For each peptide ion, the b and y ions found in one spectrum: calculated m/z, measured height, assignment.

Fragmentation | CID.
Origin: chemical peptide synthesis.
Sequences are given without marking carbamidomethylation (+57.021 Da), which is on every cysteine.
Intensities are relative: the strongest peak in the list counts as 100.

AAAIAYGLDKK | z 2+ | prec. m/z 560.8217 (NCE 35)
214.119 (24.0%) <b3>,
275.208 (33.0%) <y2>,
280.674 (2.0%) <y5++>,
327.203 (13.0%) <b4>,
362.205 (2.0%) <y6++>,
390.235 (8.0%) <y3>,
398.240 (13.0%) <b5>,
454.266 (25.0%) <y8++>,
487.769 (10.0%) <b10++>,
489.785 (44.0%) <y9++>,
503.319 (9.0%) <y4>,
525.303 (24.0%) <y10++>,
618.325 (7.0%) <b7>,
723.404 (63.0%) <y6>,
731.409 (18.0%) <b8>,
794.441 (100.0%) <y7>,
846.436 (27.0%) <b9>,
907.525 (20.0%) <y8>,
974.531 (4.0%) <b10>,
978.562 (13.0%) <y9>

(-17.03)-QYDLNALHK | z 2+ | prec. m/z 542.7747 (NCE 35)
275.103 (17.0%) <b2>,
284.172 (61.0%) <y2>,
291.672 (1.0%) <y5++>,
348.214 (56.0%) <y6++>,
390.130 (30.0%) <b3>,
397.256 (88.0%) <y3>,
405.727 (31.0%) <y7++>,
468.293 (76.0%) <y4>,
469.722 (23.0%) <b8++>,
487.259 (8.0%) <y8++>,
503.214 (22.0%) <b4>,
582.336 (100.0%) <y5>,
617.257 (14.0%) <b5>,
688.294 (82.0%) <b6>,
695.420 (44.0%) <y6>,
801.378 (5.0%) <b7>,
810.447 (10.0%) <y7>,
938.437 (43.0%) <b8>

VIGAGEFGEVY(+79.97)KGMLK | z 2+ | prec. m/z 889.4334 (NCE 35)
260.197 (2.0%) <y2>,
341.218 (4.0%) <b4>,
391.237 (3.0%) <y3>,
398.240 (2.0%) <b5>,
448.259 (9.0%) <y4>,
524.251 (2.0%) <y8++>,
527.282 (8.0%) <b6>,
552.762 (2.0%) <y9++>,
576.354 (11.0%) <y5>,
626.296 (12.0%) <y10++>,
665.808 (2.0%) <b12++>,
674.351 (11.0%) <b7>,
690.817 (6.0%) <y11++>,
694.318 (8.0%) <b13++>,
719.328 (34.0%) <y12++>,
731.372 (5.0%) <b8>,
754.846 (24.0%) <y13++>,
759.839 (12.0%) <b14++>,
783.357 (100.0%) <y14++>,
816.381 (13.0%) <b15++>,
819.383 (28.0%) <y6>,
839.899 (13.0%) <y15++>,
860.415 (13.0%) <b9>,
918.452 (17.0%) <y7>,
959.483 (13.0%) <b10>,
1047.495 (5.0%) <y8>,
1104.516 (42.0%) <y9>,
1202.513 (7.0%) <b11>,
1251.584 (31.0%) <y10>,
1330.608 (3.0%) <b12>,
1380.627 (3.0%) <y11>,
1387.629 (3.0%) <b13>,
1437.648 (13.0%) <y12>,
1508.686 (1.0%) <y13>,
1518.670 (12.0%) <b14>,
1565.707 (7.0%) <y14>,
1631.754 (8.0%) <b15>

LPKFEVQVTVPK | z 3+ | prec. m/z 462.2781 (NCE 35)
147.113 (2.6%) <y1>,
211.144 (5.1%) <b2>,
244.166 (26.9%) <y2>,
272.179 (6.4%) <y5++>,
308.179 (2.6%) <b5++>,
336.208 (11.5%) <y6++>,
339.239 (3.8%) <b3>,
343.234 (38.5%) <y3>,
357.713 (35.9%) <b6++>,
385.742 (9.0%) <y7++>,
421.742 (33.3%) <b7++>,
444.282 (92.3%) <y4>,
450.263 (32.1%) <y8++>,
471.276 (7.7%) <b8++>,
486.307 (1.3%) <b4>,
521.800 (10.3%) <b9++>,
523.798 (2.6%) <y9++>,
543.350 (87.2%) <y5>,
571.334 (9.0%) <b10++>,
587.845 (48.7%) <y10++>,
615.350 (15.4%) <b5>,
619.861 (3.8%) <b11++>,
636.372 (100.0%) <y11++>,
671.409 (26.9%) <y6>,
714.419 (21.8%) <b6>,
770.477 (2.6%) <y7>,
842.477 (7.7%) <b7>,
1046.588 (2.6%) <y9>